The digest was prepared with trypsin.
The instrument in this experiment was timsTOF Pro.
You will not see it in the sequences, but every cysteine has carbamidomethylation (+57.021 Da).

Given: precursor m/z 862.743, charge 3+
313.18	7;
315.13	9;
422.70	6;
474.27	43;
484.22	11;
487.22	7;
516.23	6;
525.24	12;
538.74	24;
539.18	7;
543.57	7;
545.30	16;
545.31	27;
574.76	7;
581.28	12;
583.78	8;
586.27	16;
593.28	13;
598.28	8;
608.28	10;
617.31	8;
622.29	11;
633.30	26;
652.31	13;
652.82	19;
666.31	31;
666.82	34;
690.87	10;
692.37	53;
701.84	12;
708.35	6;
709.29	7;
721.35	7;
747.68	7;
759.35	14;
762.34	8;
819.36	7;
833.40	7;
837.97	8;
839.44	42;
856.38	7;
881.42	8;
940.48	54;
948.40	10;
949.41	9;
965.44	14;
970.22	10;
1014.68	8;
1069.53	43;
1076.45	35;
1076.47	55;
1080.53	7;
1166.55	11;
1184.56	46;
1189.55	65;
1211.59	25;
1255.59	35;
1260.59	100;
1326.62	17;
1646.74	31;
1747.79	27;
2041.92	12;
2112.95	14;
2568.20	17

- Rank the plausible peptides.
  FDRDVEGEQLAAADETFFADLAR [0.99]

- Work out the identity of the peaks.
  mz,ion
1260.59,b11
1189.55,b10
1076.47,b9
940.48,y8
692.37,y6
1184.56,y10
474.27,y4
1069.53,y9
839.44,y7
1255.59,y11
666.82,b12 2+ M+1
1646.74,b15
666.31,b12 2+
1747.79,b16
633.30,b5
538.74,b9 2+
1326.62,y12
586.27,b10-H2O 2+
545.30,y5
759.35,b14 2+
2112.95,b19
701.84,b13 2+
2041.92,b18
622.29,b11-NH3 2+
1166.55,y10-H2O
948.40,b8
315.13,int. GEQ
762.34,b6
583.78,y10-H2O 2+
819.36,b7

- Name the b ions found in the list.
  b5, b6, b7, b8, b9, b10, b11, b12, b13, b14, b15, b16, b18 and b19.

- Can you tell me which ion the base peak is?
  You are looking at b11 at m/z 1260.59, which corresponds to the first 11 residues (FDRDVEGEQLA), charge 1+.

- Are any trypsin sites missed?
  1, after R3.

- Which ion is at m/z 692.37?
  The identity of the m/z 692.37 peak is y6: the last 6 residues (FADLAR), charge 1+.